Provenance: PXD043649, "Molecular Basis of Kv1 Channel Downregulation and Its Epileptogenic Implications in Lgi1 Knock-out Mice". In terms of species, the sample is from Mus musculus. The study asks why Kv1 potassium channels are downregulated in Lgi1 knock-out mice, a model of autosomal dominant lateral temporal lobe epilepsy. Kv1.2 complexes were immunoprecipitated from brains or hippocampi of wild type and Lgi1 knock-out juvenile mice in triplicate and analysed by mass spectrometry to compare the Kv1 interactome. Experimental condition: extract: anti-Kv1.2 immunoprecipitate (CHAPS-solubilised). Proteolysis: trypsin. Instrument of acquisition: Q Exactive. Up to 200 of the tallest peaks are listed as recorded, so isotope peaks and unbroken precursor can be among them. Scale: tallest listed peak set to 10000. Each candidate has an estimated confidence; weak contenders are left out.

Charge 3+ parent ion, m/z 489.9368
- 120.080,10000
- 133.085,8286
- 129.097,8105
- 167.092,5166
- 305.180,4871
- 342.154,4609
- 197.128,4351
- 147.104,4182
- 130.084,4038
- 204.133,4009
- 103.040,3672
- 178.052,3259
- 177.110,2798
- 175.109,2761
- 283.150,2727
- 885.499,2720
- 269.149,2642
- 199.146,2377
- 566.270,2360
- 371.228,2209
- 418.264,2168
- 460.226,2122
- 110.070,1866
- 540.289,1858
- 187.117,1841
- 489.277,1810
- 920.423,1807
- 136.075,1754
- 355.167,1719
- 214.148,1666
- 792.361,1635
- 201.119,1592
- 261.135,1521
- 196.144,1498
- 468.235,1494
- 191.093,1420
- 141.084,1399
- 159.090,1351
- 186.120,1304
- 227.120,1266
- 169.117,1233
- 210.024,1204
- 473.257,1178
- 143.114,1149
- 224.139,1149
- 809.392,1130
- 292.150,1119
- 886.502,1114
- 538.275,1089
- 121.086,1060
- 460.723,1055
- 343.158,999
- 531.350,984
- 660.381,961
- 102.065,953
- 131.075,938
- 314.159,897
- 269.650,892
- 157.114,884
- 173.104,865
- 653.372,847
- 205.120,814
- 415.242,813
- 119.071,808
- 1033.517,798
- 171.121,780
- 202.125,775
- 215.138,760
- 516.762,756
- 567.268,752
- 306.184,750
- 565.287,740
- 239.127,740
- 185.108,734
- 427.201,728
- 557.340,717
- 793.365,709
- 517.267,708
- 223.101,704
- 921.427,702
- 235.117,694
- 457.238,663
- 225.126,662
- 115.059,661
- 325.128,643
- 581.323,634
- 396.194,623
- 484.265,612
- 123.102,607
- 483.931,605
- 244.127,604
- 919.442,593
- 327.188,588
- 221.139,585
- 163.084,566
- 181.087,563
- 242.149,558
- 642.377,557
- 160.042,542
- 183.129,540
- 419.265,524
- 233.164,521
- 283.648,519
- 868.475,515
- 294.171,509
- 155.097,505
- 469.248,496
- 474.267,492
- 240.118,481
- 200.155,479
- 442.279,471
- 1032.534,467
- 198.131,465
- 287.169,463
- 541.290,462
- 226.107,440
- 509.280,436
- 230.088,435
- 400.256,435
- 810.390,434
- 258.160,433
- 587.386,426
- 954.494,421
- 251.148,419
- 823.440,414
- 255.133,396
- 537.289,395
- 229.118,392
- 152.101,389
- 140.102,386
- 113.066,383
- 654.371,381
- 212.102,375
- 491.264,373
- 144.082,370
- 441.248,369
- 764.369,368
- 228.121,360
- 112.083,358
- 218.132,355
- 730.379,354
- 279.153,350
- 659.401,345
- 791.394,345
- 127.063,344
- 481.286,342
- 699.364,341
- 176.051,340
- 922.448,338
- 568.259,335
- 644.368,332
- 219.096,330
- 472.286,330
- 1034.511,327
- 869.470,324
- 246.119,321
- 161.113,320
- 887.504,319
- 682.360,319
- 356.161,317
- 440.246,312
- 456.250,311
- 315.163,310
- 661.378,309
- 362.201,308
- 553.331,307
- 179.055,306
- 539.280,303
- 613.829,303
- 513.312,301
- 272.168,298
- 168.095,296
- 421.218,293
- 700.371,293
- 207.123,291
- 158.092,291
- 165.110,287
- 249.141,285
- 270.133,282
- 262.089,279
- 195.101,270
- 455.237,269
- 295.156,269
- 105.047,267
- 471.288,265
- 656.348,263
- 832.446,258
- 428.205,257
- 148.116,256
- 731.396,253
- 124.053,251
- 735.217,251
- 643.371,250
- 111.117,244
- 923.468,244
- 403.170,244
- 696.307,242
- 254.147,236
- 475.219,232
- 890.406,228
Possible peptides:
1. QLFH(cam)PEQLITGK (probable)
PTMs: carbamidomethylation on H4
Theoretical neutral mass: 1466.7882 Da
Precursor error: +0.3 ppm
Explained intensity: 31%
Cleavages seen: 8 of 11
Measured neutral mass: 1466.789 Da
Order taken from the database: Q1-L2, P5-E6, G11-K12
Annotation: Imm-H at 110.070, Imm-F at 120.080, y1-NH3 at 130.084, y2 at 204.133, b2-H2O at 224.139, b2 at 242.149, b4-H2O 2+ at 283.150, y3-H2O at 287.169, b4 2+ at 292.150, y3 at 305.180, y3 iso1 at 306.184, b6-H2O 2+ at 396.194, y4-H2O at 400.256, y4 at 418.264, y4 iso1 at 419.265, internal-LFH(cam) at 455.237, b7-H2O 2+ at 460.226, b7-H2O 2+ iso1 at 460.723, precursor-H2O 3+ at 483.931, precursor-H2O 3+ iso1 at 484.265, b8-H2O 2+ at 516.762, b8-H2O 2+ iso1 at 517.267, y5 at 531.350, y9 2+ at 540.289, b4-H2O at 565.287, b4-NH3 at 566.270, b4-NH3 iso1 at 567.268, internal-PEQLI at 581.323, y10 2+ at 613.829, y6-NH3 at 642.377, y6 at 659.401, b6-NH3 at 792.361, b6-NH3 iso1 at 793.365, b6 at 809.392, b6 iso1 at 810.390, y8-NH3 at 868.475, y8-NH3 iso1 at 869.470, y8 at 885.499, y8 iso1 at 886.502, y8 iso2 at 887.504, b7-H2O at 919.442, b7-NH3 at 920.423, b7-NH3 iso1 at 921.427